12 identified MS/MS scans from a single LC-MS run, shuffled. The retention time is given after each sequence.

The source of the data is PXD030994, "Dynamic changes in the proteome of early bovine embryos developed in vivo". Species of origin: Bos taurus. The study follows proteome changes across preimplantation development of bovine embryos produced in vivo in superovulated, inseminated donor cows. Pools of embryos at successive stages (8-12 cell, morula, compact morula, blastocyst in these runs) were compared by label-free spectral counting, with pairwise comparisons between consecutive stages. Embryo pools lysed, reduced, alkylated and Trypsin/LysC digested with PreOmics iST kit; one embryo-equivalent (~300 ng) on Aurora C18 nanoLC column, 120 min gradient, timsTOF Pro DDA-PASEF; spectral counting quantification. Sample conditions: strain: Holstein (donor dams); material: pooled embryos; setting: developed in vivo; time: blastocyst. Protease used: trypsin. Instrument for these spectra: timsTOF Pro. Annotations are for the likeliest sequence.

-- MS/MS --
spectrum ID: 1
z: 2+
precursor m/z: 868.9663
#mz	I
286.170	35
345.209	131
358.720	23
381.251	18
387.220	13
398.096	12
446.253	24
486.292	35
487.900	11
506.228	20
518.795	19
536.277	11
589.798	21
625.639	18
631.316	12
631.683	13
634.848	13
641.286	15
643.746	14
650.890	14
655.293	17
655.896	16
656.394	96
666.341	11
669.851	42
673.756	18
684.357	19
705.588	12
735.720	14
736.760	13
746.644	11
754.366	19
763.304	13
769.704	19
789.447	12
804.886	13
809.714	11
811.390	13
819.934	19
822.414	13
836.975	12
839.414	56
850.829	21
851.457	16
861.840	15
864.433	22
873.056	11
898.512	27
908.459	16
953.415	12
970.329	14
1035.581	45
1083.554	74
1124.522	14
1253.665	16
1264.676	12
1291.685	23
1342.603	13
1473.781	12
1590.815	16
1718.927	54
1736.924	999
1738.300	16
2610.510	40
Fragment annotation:
m/z 345.209: y3
m/z 446.253: y4
m/z 656.394: y6
m/z 898.512: y8
m/z 1035.581: y9
m/z 669.851: y12++
m/z 286.170: b3
m/z 486.292: b5
m/z 839.414: b8
m/z 589.798: b11++
m/z 1291.685: b12
m/z 1590.815: b15
m/z 381.251: b4-H2O
m/z 684.357: b7-H2O
m/z 1736.924: prec
m/z 387.220: internal VSIS
Shortlist: {"VVSISSEHLEPITPTK": "almost certain"}
Elution time: 47.0 minutes

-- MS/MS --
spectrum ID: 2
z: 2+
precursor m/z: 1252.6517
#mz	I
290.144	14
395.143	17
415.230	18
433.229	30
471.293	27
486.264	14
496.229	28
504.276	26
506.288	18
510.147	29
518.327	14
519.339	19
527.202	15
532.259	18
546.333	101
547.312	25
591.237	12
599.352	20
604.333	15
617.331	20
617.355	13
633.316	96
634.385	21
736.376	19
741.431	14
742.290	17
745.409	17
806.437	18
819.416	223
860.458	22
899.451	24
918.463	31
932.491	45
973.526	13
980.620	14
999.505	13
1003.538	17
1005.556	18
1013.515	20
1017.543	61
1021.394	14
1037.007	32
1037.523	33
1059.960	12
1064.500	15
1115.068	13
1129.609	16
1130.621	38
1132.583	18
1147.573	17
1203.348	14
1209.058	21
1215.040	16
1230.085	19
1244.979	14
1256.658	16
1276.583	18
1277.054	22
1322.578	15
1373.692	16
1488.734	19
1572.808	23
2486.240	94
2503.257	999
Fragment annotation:
m/z 290.144: y2
m/z 532.259: y4
m/z 633.316: y5
m/z 819.416: y7
m/z 932.491: y8
m/z 1003.538: y9
m/z 1132.583: y10
m/z 1488.734: y13
m/z 546.333: b5
m/z 617.355: b6
m/z 745.409: b7
m/z 860.458: b8
m/z 1129.609: b11
m/z 1572.808: b15
m/z 736.376: y13-NH3++
m/z 415.230: b4-H2O
m/z 599.352: b6-H2O
m/z 899.451: b9-H2O
m/z 999.505: b10-NH3
m/z 518.327: a5
Shortlist: {"FLTALAQDGVINEEAISVTELDR": "highly likely"}
Elution time: 89.0 minutes

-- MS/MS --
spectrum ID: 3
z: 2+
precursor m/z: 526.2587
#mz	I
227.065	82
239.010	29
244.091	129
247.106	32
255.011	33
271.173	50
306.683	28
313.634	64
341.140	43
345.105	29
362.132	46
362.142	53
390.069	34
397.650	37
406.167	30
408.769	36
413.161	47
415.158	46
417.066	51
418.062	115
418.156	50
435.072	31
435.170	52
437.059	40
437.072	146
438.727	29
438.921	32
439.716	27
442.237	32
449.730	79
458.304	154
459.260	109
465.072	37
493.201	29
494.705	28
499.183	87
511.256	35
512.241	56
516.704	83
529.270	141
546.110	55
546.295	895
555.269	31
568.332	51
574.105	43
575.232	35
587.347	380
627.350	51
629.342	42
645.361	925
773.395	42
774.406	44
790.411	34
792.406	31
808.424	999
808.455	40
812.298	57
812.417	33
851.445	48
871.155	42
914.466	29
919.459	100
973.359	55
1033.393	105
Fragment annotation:
m/z 459.260: y4
m/z 546.295: y5
m/z 645.361: y6
m/z 808.424: y7
m/z 244.091: b2
m/z 271.173: y2-NH3
m/z 442.237: y4-NH3
m/z 529.270: y5-NH3
m/z 627.350: y6-H2O
m/z 790.411: y7-H2O
m/z 919.459: y8-NH3
m/z 227.065: b2-NH3
Shortlist: {"DQYVSNGLR": "almost certain"}
Elution time: 20.9 minutes

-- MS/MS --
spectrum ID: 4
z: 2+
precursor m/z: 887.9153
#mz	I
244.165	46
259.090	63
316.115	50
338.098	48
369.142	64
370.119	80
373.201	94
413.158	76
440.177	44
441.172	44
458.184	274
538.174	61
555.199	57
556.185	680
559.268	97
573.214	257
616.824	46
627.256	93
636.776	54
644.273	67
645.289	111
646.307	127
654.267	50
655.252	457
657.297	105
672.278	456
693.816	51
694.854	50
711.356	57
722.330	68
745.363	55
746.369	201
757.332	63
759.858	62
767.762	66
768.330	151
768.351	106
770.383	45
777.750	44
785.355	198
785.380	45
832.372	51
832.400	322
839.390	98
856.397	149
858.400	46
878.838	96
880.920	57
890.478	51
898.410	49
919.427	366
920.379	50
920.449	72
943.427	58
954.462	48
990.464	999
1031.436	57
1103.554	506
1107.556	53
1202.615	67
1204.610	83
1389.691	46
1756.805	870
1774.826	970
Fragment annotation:
m/z 244.165: y2
m/z 373.201: y3
m/z 559.268: y5
m/z 646.307: y6
m/z 745.363: y7
m/z 832.400: y8
m/z 919.427: y9
m/z 990.464: y10
m/z 1103.554: y11
m/z 1202.615: y12
m/z 694.854: y14++
m/z 458.184: b4
m/z 573.214: b5
m/z 672.278: b6
m/z 785.355: b7
m/z 856.397: b8
m/z 943.427: b9
m/z 369.142: b3-H2O
m/z 370.119: b3-NH3
m/z 440.177: b4-H2O
m/z 555.199: b5-H2O
m/z 556.185: b5-NH3
m/z 654.267: b6-H2O
m/z 655.252: b6-NH3
m/z 768.330: b7-NH3
m/z 1774.826: prec
m/z 259.090: internal EE
Shortlist: {"QEEADVLASSVSDAEPK": "almost certain"}
Elution time: 51.3 minutes

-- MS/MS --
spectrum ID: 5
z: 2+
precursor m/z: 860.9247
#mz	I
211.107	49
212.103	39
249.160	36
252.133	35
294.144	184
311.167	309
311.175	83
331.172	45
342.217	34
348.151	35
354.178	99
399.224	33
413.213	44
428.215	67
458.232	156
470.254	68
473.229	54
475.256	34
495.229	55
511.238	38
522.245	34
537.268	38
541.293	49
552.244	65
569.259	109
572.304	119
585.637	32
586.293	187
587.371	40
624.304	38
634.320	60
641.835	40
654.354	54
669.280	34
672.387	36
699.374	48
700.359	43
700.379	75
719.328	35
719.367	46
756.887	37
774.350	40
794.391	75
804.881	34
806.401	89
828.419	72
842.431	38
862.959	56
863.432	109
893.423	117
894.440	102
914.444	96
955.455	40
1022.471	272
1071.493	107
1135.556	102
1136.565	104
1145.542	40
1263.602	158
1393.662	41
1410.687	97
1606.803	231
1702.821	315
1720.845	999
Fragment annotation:
m/z 473.229: y3
m/z 572.304: y4
m/z 719.367: y5
m/z 806.401: y6
m/z 893.423: y7
m/z 1022.471: y8
m/z 1135.556: y9
m/z 1263.602: y10
m/z 1410.687: y11
m/z 1606.803: y13
m/z 212.103: b2
m/z 311.175: b3
m/z 458.232: b4
m/z 586.293: b5
m/z 699.374: b6
m/z 828.419: b7
m/z 294.144: b3-NH3
m/z 569.259: b5-NH3
m/z 1393.662: b12-H2O
m/z 1720.845: prec
m/z 1136.565: y9 13C
Shortlist: {"NPVFQLESSFVYYK": "almost certain"}
Elution time: 81.0 minutes

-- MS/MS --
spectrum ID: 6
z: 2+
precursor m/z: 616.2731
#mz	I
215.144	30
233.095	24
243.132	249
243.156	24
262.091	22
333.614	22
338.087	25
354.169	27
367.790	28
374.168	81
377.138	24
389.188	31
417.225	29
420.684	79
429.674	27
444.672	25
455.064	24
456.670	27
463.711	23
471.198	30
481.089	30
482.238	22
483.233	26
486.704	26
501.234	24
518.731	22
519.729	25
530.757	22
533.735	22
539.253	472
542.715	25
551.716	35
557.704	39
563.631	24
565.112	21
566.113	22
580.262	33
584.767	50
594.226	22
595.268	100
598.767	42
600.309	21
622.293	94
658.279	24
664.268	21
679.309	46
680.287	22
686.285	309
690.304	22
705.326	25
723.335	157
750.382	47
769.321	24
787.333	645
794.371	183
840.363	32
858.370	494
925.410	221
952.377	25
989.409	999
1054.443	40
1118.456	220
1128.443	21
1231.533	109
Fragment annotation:
m/z 482.238: y4
m/z 539.253: y5
m/z 686.285: y6
m/z 787.333: y7
m/z 858.370: y8
m/z 989.409: y9
m/z 1118.456: y10
m/z 243.132: b2
m/z 374.168: b3
m/z 622.293: y6-CH4SO
m/z 723.335: y7-CH4SO
m/z 769.321: y7-H2O
m/z 794.371: y8-CH4SO
m/z 840.363: y8-H2O
m/z 420.684: y8-H2O++
m/z 925.410: y9-CH4SO
m/z 952.377: b9-H2O
m/z 1231.533: prec
Shortlist: {"IEMATM[Oxidation]GGYSR": "almost certain"}
Elution time: 22.3 minutes

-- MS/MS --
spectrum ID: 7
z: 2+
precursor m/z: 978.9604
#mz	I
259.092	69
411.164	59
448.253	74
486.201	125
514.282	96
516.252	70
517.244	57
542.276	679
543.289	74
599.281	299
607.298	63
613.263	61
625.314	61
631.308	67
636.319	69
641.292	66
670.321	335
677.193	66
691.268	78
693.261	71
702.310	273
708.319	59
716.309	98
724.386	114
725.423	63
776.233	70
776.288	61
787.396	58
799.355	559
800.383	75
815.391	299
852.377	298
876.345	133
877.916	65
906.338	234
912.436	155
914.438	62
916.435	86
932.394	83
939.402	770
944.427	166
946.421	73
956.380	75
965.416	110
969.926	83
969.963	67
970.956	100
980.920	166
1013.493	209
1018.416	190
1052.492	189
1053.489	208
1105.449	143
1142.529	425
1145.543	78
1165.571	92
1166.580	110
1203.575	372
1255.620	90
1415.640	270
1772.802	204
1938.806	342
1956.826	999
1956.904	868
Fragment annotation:
m/z 599.281: y5
m/z 670.321: y6
m/z 799.355: y7
m/z 912.436: y8
m/z 1013.493: y9
m/z 1142.529: y10
m/z 1255.620: y11
m/z 1415.640: y12
m/z 708.319: y12++
m/z 1772.802: y15
m/z 542.276: b5
m/z 702.310: b6
m/z 815.391: b7
m/z 944.427: b8
m/z 877.916: y15-H2O++
m/z 514.282: a5
m/z 787.396: a7
m/z 916.435: a8
m/z 969.963: prec-H2O++
m/z 1956.904: prec
Shortlist: {"ALEEVC[Carbamidomethyl]IETIEAGFM[Oxidation]TK": "almost certain"}
Elution time: 78.9 minutes

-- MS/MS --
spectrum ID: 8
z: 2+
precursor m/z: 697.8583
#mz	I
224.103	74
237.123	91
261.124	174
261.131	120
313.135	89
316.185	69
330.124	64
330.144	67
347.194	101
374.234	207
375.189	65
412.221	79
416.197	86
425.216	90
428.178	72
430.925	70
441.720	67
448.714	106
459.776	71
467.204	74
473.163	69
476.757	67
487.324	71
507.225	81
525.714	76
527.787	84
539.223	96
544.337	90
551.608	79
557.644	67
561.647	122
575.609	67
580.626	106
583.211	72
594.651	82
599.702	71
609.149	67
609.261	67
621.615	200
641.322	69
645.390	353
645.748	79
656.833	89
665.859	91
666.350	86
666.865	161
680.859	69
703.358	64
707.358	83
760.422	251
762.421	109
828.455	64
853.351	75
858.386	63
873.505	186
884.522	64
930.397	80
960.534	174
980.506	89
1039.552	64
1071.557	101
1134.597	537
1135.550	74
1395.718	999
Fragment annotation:
m/z 374.234: y3
m/z 487.324: y4
m/z 544.337: y5
m/z 645.390: y6
m/z 760.422: y7
m/z 873.505: y8
m/z 960.534: y9
m/z 1134.597: y11
m/z 641.322: y12++
m/z 261.124: b2
m/z 330.144: b3-H2O
m/z 665.859: prec-CH4SO++
m/z 375.189: internal SSSI
Shortlist: {"LM[Oxidation]SSSIDTGLNIK": "almost certain"}
Elution time: 45.7 minutes

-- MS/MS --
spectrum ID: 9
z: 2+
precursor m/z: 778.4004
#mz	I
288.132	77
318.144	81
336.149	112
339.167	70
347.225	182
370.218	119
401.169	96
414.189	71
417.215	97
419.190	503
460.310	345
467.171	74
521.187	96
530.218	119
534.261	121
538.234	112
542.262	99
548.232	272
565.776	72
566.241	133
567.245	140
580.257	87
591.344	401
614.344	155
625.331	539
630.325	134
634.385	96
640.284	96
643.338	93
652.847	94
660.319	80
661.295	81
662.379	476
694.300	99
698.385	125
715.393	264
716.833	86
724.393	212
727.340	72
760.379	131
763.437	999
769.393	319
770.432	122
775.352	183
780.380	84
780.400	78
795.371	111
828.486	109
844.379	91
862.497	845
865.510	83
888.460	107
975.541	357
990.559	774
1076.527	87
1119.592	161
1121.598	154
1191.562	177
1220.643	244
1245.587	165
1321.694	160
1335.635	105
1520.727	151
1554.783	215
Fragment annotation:
m/z 347.225: y3
m/z 460.310: y4
m/z 591.344: y5
m/z 662.379: y6
m/z 763.437: y7
m/z 862.497: y8
m/z 990.559: y9
m/z 1119.592: y10
m/z 1220.643: y11
m/z 1321.694: y12
m/z 336.149: b3
m/z 566.241: b5
m/z 694.300: b6
m/z 652.847: y12-NH3++
m/z 318.144: b3-H2O
m/z 419.190: b4-H2O
m/z 548.232: b5-H2O
m/z 775.352: b7-H2O
m/z 1191.562: b11-H2O
m/z 769.393: prec-H2O++
m/z 417.215: internal TAML
Shortlist: {"SFTTEQVTAMLLSK": "almost certain"}
Elution time: 77.7 minutes

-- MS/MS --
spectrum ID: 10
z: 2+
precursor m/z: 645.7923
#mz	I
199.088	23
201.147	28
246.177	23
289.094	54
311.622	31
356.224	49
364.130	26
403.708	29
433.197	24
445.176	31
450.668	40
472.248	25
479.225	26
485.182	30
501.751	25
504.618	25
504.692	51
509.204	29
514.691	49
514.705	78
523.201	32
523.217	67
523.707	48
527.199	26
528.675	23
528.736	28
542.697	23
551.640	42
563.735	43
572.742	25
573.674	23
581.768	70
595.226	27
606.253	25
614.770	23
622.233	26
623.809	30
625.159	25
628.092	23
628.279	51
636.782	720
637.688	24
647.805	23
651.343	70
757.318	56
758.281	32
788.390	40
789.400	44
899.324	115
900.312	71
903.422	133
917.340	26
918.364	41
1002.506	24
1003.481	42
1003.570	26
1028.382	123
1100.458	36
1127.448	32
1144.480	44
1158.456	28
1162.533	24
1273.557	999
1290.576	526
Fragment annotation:
m/z 246.177: y2
m/z 651.343: y5
m/z 788.390: y6
m/z 903.422: y7
m/z 1002.506: y8
m/z 501.751: y8++
m/z 1162.533: y9
m/z 581.768: y9++
m/z 289.094: b2
m/z 917.340: b7
m/z 523.217: b8++
m/z 1144.480: b9
m/z 572.742: b9++
m/z 356.224: y3-H2O
m/z 485.182: b4-H2O
m/z 622.233: b5-H2O
m/z 311.622: b5-H2O++
m/z 899.324: b7-H2O
m/z 900.312: b7-NH3
m/z 450.668: b7-NH3++
m/z 1028.382: b8-NH3
m/z 514.691: b8-NH3++
m/z 1127.448: b9-NH3
m/z 563.735: b9-H2O++
m/z 636.782: prec-H2O++
m/z 1290.576: prec
Shortlist: {"QC[Carbamidomethyl]VDHYNQVK": "almost certain"}
Elution time: 5.9 minutes

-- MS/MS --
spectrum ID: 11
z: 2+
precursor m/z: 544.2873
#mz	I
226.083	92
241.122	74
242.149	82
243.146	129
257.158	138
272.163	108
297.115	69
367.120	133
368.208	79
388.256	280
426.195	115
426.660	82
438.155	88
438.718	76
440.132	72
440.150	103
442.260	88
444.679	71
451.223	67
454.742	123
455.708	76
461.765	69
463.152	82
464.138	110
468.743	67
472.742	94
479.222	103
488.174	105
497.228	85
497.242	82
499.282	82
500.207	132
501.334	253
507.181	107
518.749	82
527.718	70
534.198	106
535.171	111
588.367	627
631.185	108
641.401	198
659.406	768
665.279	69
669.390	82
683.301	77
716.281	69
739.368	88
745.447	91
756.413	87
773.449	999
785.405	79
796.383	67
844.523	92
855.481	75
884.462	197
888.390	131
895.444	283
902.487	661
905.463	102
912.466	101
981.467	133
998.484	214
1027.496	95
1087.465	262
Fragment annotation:
m/z 388.256: y3
m/z 501.334: y4
m/z 588.367: y5
m/z 659.406: y6
m/z 773.449: y7
m/z 902.487: y8
m/z 500.207: b5
m/z 257.158: y2-H2O
m/z 641.401: y6-H2O
m/z 756.413: y7-NH3
m/z 297.115: b3-H2O
m/z 683.301: b7-NH3
m/z 796.383: b8-NH3
m/z 242.149: internal LQ
Shortlist: {"ANENASLLQK": "almost certain"}
Elution time: 15.2 minutes

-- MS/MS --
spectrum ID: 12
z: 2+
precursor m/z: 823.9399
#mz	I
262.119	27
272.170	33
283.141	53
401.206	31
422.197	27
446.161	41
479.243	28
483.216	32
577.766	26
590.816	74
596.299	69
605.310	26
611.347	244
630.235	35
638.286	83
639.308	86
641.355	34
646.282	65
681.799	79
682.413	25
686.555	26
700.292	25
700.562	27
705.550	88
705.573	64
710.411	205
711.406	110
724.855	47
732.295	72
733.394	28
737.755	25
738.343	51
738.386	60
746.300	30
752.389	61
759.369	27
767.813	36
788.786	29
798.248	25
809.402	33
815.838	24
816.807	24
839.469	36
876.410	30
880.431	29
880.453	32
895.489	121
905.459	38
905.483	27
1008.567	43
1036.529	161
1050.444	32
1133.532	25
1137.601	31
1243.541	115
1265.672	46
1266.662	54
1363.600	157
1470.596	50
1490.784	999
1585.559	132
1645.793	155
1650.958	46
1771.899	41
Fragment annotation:
m/z 272.170: y2
m/z 401.206: y3
m/z 611.347: y5
m/z 710.411: y6
m/z 895.489: y8
m/z 1008.567: y9
m/z 1137.601: y10
m/z 1265.672: y12
m/z 1490.784: y14
m/z 639.308: b7
m/z 752.389: b8
m/z 809.402: b9
m/z 1036.529: b11
m/z 422.197: b5-NH3
m/z 483.216: internal PQGAE
m/z 596.299: internal PQGAEL
Shortlist: {"GVPQGAELGQVPLEPR": "almost certain"}
Elution time: 57.9 minutes